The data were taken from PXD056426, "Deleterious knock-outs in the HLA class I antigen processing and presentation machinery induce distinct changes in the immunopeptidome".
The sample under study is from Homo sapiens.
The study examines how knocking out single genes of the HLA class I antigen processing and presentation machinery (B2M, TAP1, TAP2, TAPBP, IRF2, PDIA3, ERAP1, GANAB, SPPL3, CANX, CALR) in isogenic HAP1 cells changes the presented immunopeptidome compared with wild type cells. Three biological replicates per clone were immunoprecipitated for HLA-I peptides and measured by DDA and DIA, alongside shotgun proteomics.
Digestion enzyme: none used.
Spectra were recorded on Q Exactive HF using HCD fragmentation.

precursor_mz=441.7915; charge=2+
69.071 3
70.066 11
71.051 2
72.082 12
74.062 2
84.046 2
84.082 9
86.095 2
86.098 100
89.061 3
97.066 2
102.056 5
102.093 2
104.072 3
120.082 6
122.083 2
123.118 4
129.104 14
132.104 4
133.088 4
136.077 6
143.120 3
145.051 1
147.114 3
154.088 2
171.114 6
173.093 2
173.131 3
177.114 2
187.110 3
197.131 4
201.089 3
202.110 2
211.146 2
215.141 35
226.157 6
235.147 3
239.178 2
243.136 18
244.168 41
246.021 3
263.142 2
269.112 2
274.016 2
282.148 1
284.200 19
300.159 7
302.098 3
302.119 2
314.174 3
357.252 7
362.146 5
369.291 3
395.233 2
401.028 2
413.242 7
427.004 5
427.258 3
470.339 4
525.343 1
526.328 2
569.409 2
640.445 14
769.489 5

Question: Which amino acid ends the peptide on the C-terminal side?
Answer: Lysine (K)

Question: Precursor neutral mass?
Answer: Multiplying (m/z − 1.00728) by 2 gives a neutral mass of 881.568 Da.

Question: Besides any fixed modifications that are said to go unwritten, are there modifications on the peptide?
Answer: No, none.

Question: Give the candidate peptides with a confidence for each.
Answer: LEAVILPK [99%]

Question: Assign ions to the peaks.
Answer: y1 = 147.114 | y2 = 244.168 | y3 = 357.252 | y4 = 470.339 | y5 = 569.409 | y6 = 640.445 | y7 = 769.489 | b2 = 243.136 | b3 = 314.174 | b4 = 413.242 | b5 = 526.328 | y1-H2O = 129.104 | y2-H2O = 226.157 | b4-H2O = 395.233 | a2 = 215.141 | internal AV-CO = 143.120 | internal AV = 171.114 | internal EA-CO = 173.093 | internal EA = 201.089 | internal LP = 211.146 | internal EAV-H2O = 282.148 | internal AVI = 284.200 | internal EAV = 300.159 | imm. P = 70.066 | imm. V = 72.082 | imm. E-H2O = 84.046 | imm. K-NH3 = 84.082 | imm. L/I = 86.098 | imm. E = 102.056

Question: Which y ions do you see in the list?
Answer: y1, y2, y3, y4, y5, y6 and y7.